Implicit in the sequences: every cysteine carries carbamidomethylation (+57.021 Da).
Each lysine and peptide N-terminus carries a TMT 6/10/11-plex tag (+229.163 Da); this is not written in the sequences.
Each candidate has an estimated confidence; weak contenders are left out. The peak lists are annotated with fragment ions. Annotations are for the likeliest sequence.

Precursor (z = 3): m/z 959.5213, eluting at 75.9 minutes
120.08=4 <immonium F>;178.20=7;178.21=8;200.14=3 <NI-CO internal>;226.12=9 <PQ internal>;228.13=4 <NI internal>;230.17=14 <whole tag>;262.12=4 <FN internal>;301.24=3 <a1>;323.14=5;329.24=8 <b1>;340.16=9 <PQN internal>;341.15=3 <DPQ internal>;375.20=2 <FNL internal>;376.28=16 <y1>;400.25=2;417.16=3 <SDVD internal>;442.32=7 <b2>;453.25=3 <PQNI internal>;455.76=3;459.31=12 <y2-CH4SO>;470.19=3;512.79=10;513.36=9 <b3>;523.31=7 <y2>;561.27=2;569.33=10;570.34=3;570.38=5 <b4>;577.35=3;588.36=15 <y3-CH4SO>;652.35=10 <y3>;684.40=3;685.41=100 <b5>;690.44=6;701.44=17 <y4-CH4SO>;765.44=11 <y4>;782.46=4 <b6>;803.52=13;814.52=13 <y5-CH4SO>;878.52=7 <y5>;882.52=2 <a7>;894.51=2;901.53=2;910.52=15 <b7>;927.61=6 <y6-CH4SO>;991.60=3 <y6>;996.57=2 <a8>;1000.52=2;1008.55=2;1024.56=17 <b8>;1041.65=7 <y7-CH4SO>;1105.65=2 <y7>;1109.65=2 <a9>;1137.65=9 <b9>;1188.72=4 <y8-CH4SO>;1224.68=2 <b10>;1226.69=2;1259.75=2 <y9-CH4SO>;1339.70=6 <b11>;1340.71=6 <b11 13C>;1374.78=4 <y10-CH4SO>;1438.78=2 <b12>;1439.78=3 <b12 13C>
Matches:
1. VLAGDPQNISDVDAFNLLLEM(ox)K (very strong, 99%)
Modifications: oxidation on M21 | Precursor error: +0.5 ppm | Explained intensity: 82% | Neutral mass: 2875.542 Da | Residues the ladder does not order: D13-F15

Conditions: This sample is of Mus musculus origin. Sample details: run type: fraction series; material: liver; genotype: Hlcs floxed; time: 24 h fasted; tmt mix: eGFP-injected control and iCre-injected Hlcs liver knockout; fraction: 6. The enzyme used for digestion was trypsin. The fragmentation method was HCD, and the measurements were made on Orbitrap Fusion Lumos.